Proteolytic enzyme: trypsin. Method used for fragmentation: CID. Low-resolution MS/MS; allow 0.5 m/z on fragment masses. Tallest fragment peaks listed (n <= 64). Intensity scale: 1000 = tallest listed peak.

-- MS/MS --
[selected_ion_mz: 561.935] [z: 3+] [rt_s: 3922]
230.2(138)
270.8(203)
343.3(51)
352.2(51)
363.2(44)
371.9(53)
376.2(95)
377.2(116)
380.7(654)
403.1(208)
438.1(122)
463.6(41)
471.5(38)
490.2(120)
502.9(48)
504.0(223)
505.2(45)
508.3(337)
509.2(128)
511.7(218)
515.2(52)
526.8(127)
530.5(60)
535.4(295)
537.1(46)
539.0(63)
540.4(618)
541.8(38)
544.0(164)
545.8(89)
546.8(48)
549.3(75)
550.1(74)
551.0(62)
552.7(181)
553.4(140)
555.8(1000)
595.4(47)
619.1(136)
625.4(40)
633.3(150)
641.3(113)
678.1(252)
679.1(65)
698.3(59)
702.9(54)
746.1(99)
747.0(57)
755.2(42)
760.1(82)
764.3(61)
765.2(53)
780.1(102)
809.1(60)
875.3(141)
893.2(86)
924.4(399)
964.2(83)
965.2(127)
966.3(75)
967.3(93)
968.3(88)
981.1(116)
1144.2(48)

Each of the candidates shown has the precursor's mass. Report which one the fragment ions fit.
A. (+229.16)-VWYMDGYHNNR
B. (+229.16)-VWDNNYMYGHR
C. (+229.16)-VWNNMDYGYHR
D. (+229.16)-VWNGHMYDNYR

A, namely (+229.16)-VWYMDGYHNNR.

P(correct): 99%
Fragment annotation: 403.1 -> y3, 540.4 -> y4, 270.8 -> y4++, 352.2 -> y5++, 380.7 -> y6++, 875.3 -> y7, 438.1 -> y7++, 504.0 -> y8++, 515.2 -> b2, 924.4 -> b5, 641.3 -> b8++, 698.3 -> b9++, 755.2 -> b10++, 678.1 -> y10++ or b3, 555.8 -> p-H2O+++